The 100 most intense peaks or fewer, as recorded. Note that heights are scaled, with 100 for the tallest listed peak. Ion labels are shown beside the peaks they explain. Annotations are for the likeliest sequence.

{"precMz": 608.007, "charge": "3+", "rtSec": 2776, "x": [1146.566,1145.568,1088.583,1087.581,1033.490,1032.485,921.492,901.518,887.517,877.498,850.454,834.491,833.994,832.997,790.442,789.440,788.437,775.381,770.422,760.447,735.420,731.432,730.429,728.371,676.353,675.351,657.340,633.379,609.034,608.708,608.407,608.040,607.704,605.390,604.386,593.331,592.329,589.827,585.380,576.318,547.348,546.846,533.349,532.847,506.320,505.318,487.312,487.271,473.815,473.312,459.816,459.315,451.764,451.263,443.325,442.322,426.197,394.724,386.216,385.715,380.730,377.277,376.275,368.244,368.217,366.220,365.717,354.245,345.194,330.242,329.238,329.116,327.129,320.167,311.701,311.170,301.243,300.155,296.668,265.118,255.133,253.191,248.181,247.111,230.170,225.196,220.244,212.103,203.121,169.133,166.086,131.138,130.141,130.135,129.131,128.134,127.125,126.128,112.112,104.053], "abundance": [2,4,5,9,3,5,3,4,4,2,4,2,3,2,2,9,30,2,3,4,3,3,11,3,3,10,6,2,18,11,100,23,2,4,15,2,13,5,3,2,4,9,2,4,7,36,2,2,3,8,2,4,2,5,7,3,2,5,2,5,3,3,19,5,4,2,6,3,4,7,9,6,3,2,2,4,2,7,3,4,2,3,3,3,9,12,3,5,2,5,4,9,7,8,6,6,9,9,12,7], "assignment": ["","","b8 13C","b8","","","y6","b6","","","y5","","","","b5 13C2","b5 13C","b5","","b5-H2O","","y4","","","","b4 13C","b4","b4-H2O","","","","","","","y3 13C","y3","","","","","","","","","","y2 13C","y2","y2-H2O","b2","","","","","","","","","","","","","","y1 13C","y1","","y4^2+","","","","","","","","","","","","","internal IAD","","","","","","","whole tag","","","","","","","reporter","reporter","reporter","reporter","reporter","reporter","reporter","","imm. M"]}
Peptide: [TMT6plex]-QETSIIADMVEK[TMT6plex] - 99%
Elemental formula: C73[13C]8H138N16[15N]2O26S; Matched intensity: 39%; Bond coverage: 9 of 11; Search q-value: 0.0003; Protein: Chemotaxis protein CheA (E8L03_05850, A0ABX6ND03); Neutral mass: 1820.999 Da; Residues whose order the peaks leave open: Q1-E2, T3-S4

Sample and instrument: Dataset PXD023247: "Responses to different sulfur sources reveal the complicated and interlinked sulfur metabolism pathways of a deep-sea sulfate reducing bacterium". The sample was obtained from Oceanidesulfovibrio marinus. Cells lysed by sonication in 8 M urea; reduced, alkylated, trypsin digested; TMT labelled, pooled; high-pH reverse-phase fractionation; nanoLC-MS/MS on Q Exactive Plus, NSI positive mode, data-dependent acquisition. Sample details: run type: fraction series; strain: CS1; material: cells. The sample was digested using trypsin. Run on Q Exactive Plus, fragmented with HCD.